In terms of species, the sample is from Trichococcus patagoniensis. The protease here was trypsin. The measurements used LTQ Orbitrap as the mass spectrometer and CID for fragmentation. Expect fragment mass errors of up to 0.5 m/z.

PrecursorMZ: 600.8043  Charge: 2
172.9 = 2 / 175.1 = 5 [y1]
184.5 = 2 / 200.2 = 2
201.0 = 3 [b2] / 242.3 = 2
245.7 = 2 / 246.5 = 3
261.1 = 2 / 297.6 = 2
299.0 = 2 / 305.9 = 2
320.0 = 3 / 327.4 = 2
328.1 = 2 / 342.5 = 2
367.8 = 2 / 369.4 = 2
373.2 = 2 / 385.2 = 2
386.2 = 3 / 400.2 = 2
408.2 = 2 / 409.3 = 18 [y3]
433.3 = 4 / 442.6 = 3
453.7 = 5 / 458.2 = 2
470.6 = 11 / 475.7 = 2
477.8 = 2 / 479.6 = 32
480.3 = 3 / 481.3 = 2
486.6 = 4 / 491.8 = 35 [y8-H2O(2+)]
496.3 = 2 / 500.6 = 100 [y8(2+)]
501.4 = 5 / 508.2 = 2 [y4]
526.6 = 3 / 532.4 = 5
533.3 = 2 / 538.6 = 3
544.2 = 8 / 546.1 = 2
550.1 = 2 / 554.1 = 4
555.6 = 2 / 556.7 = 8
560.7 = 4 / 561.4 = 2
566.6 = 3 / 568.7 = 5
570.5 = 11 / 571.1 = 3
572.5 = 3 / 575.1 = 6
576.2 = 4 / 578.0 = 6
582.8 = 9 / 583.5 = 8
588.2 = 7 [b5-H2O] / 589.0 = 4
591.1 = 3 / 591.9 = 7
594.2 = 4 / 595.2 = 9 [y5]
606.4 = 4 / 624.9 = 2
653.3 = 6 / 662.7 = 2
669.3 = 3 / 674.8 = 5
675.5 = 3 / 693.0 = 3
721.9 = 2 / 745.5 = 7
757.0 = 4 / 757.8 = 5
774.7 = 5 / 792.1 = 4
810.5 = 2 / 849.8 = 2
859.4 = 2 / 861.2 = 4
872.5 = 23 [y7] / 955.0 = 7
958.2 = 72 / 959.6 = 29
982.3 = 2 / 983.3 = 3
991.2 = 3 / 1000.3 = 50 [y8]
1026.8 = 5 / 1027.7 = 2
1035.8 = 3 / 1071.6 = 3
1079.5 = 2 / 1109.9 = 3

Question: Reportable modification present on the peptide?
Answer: No, nothing to report.

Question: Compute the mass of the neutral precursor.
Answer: By the relation M = (m/z − 1.00728) × 2, M is 1199.594 Da.

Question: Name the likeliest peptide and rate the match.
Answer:
  TVQNYSVYAR 0.99

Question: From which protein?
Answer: P-type Ca(2+) transporter (C8U37_10563, A0A2T5IMW7), residues 587 to 596.

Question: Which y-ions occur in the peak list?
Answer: y1, y3, y4, y5, y7 and y8.

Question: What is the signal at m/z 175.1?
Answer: mz=175.1; ion=y1; description=the last residue (R), charge 1+